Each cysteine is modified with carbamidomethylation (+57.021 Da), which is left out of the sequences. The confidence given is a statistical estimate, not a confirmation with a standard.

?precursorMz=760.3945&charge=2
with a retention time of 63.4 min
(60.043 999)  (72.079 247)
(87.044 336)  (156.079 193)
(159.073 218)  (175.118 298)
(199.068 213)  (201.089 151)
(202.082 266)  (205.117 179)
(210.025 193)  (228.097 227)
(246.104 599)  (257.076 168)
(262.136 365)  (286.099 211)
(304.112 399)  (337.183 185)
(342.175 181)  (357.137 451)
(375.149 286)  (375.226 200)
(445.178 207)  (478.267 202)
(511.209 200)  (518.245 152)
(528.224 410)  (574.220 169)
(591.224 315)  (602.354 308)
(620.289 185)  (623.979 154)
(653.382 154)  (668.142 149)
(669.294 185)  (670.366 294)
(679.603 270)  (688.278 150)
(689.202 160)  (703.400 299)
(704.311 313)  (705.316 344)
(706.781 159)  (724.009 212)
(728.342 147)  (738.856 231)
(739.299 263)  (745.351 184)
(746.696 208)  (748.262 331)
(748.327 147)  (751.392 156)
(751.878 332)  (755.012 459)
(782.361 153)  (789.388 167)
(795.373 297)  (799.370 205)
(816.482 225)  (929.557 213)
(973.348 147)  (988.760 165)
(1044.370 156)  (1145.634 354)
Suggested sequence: SASESELLTGAVIDK (prob. 99%)
Modified residues: none
Theoretical neutral mass: 1518.7777 Da
Backbone bonds with an ion: 8 of 14
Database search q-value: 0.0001
Measured neutral mass: 1518.774 Da
Interpreted peaks:
60.043	a1
72.079	imm. V
228.097	b3-H2O
246.104	b3
262.136	y2
304.112	int SES
357.137	b4-H2O
375.149	b4
375.226	y3
591.224	b6
602.354	y6
703.400	y7
704.311	b7
751.392	precursor-H2O^2
751.878	precursor-NH3^2
799.370	b8-H2O
816.482	y8
929.557	y9
1145.634	y11

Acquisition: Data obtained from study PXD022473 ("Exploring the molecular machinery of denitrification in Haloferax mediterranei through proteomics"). organism=Haloferax mediterranei ATCC 33500. Recorded for this sample: strain: R-4 (ATCC 33500); material: membrane fraction (detergent micelles); genotype: wild type; treatment: anaerobic with 50 mM nitrate (denitrifying); time: 6 days anaerobic incubation; medium: 20% salt water with 0.5% yeast extract; extract: Triton X-100 solubilised membrane proteins; method: reversed-phase peptide LC, positive ESI QTOF, Auto MS/MS. Digestion of the proteins employed trypsin. Note that fragmentation was by CID.